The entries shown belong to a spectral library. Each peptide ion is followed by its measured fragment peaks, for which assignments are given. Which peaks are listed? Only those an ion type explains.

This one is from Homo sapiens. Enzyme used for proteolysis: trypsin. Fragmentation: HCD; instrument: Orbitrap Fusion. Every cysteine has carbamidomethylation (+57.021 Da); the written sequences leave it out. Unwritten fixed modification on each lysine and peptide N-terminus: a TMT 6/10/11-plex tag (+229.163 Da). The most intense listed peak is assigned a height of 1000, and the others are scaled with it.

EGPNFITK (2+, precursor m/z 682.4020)
120.080 110 [imm. F]
230.170 1000 [whole tag]
269.124 33 [internal GPN]
331.216 160 [a1]
359.212 270 [b1]
376.275 265 [y1]
416.236 101 [b2]
477.322 230 [y2]
590.404 105 [y3]
599.333 31 [a4]
627.326 92 [b4]
737.477 72 [y4]
746.399 129 [a5]
774.394 180 [b5]
834.485 41 [y5-NH3]
887.481 100 [b6]
948.568 64 [y6]
988.532 62 [b7]
1005.587 187 [y7]
Reliability: 99%

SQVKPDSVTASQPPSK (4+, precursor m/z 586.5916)
230.169 1000 [whole tag]
280.683 199 [y3^2]
329.209 195 [y4^2]
376.276 492 [y1]
451.295 289 [b4^2]
463.304 121 [y2]
548.330 426 [b6-H2O^2]
557.335 369 [b6^2]
560.364 330 [y3]
600.853 222 [b7^2]
650.383 253 [b8^2]
657.410 263 [y4]
691.897 170 [b9-H2O^2]
700.916 126 [b9^2]
736.429 119 [b10^2]
779.944 105 [b11^2]
1095.641 153 [b6-H2O]
Reliability: 99%

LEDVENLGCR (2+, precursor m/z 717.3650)
133.042 85 [imm. C(cam)]
158.092 170 [y1-NH3]
175.118 503 [y1]
230.169 1000 [whole tag]
315.258 133 [a1]
318.123 72 [y2-NH3]
343.253 104 [b1]
375.146 109 [y3-NH3]
392.168 63 [y3]
472.294 100 [b2]
505.252 52 [y4]
587.321 452 [b3]
602.271 74 [y5-NH3]
619.294 186 [y5]
686.390 172 [b4]
748.339 51 [y6]
815.432 272 [b5]
847.408 378 [y7]
929.472 240 [b6]
962.434 110 [y8]
1091.476 130 [y9]
1099.582 94 [b8]
1259.609 144 [b9]
Reliability: 99%

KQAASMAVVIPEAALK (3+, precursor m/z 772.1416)
230.170 832 [whole tag]
298.140 60 [internal PEA]
376.275 1000 [y1]
429.271 61 [y6^2]
472.799 99 [b5^2]
489.361 214 [y2]
538.320 262 [b6^2]
560.405 71 [y3]
573.838 708 [b7^2]
623.372 432 [b8^2]
631.434 105 [y4]
672.905 106 [b9^2]
857.527 429 [y6]
1146.666 102 [b7]
1245.745 86 [b8]
Reliability: 99%

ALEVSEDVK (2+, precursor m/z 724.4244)
230.170 1000 [whole tag]
273.212 290 [a1]
301.207 520 [b1]
376.276 419 [y1]
386.300 63 [a2]
414.292 283 [b2]
431.177 37 [internal VSED]
475.344 720 [y2]
515.337 168 [a3]
543.333 638 [b3]
590.369 155 [y3]
614.409 68 [a4]
642.404 241 [b4]
715.428 48 [parent-H2O^2]
715.916 42 [parent-NH3^2]
719.413 84 [y4]
729.439 120 [b5]
806.449 314 [y5]
830.481 40 [a6]
858.480 81 [b6]
905.510 200 [y6]
973.501 562 [b7]
1034.551 126 [y7]
1072.573 114 [b8]
1147.646 157 [y8]
Reliability: 99%